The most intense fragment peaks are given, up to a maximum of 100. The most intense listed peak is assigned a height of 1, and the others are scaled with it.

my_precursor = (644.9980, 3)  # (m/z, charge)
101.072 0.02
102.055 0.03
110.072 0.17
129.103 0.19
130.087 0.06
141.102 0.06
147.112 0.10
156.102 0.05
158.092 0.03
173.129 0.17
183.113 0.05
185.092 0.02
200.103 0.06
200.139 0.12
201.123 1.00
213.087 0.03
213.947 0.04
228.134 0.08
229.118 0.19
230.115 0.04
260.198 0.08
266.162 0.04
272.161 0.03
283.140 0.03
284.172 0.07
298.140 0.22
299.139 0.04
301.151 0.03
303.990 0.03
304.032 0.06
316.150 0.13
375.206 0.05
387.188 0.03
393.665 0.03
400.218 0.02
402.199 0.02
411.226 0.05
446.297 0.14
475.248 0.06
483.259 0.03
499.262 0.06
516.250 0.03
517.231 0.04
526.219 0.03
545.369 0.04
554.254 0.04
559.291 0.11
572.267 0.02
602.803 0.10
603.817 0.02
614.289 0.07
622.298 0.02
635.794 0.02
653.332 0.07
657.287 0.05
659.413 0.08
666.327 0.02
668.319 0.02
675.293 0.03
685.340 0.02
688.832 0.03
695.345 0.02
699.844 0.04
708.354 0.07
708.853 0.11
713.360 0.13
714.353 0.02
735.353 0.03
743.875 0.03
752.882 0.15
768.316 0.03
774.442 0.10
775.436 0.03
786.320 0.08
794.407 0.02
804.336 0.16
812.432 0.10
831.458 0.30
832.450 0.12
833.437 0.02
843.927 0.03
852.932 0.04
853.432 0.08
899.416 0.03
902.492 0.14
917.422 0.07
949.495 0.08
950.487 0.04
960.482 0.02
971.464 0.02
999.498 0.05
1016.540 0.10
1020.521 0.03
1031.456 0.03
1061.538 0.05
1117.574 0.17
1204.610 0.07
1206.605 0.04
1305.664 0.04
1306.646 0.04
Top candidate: DISLAQTSPAHVVDNTHK
Reliability: very high
Chemical formula: C82H133N25O29
Error: +1.1 ppm
Backbone bonds with an ion: 14 of 17
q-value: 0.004
Measured neutral mass: 1931.972 Da
Order not shown by the fragments: D1-I2, A5-Q6, N15-T16
Explained peaks: 101.072 imm Q, 110.072 imm H, 129.103 y1-18, 130.087 y1-17, 147.112 y1, 185.092 SP internal, 200.103 AQ internal, 201.123 a2, 229.118 b2, 230.115 QT internal, 266.162 y2-18, 272.161 SLA internal, 283.140 AQT-18 internal, 284.172 y2, 298.140 b3-18, 299.139 y5-17^2, 301.151 AQT internal, 316.150 b3, 400.218 SLAQ internal, 411.226 b4-18, 475.248 y8^2, 499.262 y4, 559.291 y10^2, 602.803 y11^2, 614.289 y5, 653.332 y12^2, 695.345 y6-18, 708.354 y13-18^2, 708.853 b14-18^2, 713.360 y6, 743.875 y14-18^2, 752.882 y14^2, 794.407 y7-18, 812.432 y7, 843.927 y16-18^2, 852.932 y16^2, 853.432 y16^2 13C, 949.495 y8, 1020.521 y9, 1117.574 y10, 1204.610 y11, 1305.664 y12

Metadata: Species sampled: Helicobacter cinaedi CCUG 18818 = ATCC BAA-847. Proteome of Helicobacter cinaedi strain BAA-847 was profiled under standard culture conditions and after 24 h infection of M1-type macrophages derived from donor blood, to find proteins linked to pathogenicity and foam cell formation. The sample: strain: ATCC BAA-847. Digestion enzyme: trypsin. Mass spectrometer used: Q Exactive HF.